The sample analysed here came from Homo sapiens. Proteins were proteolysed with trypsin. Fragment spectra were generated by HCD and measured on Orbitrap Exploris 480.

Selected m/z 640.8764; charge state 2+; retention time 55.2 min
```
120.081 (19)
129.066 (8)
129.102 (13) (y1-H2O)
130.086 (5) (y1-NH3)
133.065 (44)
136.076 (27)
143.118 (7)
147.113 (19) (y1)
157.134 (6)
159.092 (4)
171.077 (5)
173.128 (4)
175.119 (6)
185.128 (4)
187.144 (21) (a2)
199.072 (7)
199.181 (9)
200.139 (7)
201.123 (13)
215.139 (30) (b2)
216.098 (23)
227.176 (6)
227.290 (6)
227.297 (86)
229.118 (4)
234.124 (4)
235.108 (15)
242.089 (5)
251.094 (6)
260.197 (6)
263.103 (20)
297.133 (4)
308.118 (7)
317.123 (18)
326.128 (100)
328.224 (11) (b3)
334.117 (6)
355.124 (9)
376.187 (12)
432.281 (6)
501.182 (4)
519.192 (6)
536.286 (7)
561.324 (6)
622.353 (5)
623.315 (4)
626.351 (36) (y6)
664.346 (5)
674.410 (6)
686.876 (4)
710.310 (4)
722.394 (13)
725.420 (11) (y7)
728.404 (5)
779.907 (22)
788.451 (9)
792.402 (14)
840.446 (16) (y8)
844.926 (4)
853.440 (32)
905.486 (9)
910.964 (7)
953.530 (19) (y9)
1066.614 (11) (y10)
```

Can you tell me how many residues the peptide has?
Residue count: 12.

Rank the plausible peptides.
1) TLILDVPPGVEK | 99%
Probable second peptide in the scan: DFLLQQTM(+15.99)LR [z=2] - y1 175.119, b2 263.103, b3 376.187, y4 536.286, y5 664.346, y6 792.402, y7 905.486